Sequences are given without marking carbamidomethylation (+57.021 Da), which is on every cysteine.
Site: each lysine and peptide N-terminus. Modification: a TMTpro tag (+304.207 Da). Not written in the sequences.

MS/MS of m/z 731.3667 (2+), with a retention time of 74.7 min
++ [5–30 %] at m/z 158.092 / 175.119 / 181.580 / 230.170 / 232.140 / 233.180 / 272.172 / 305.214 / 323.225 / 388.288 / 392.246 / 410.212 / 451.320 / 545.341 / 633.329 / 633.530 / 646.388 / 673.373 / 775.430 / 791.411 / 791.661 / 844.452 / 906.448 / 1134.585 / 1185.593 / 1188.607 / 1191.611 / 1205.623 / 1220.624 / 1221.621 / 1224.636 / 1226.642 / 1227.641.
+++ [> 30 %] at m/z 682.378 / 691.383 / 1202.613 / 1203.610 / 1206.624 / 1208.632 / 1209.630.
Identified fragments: {"y1": 175.119, "y2": 232.140, "y5": 545.341, "y6": 646.388, "y7": 775.430, "b1": 392.246, "y1-NH3": 158.092, "y8-H3PO4": 844.452, "b6-H3PO4": 906.448, "precursor-H3PO4^2+": 682.378, "tag ion": 305.214}
Best candidate: SQS[Phospho]ETSLLGR (near certain, 98%)
PTMs: phosphorylation on S3
Elemental formula: C51[13C]7H102N15[15N]2O24P
Calculated mass: 1460.7197 Da
Precursor mass error: -0.6 ppm
Share of listed intensity explained: 30%
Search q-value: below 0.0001
Protein: Dapper homolog 3 (DACT3, Q96B18)
Order not fixed by the main ion series: Q2-S3, S6-L8

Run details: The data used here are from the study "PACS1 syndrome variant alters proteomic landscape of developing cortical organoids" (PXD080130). The origin of the sample is Homo sapiens. Recorded for this sample: material: cortical organoids. For digestion, trypsin was used. MS instrument: Orbitrap Fusion Lumos | fragmentation: HCD.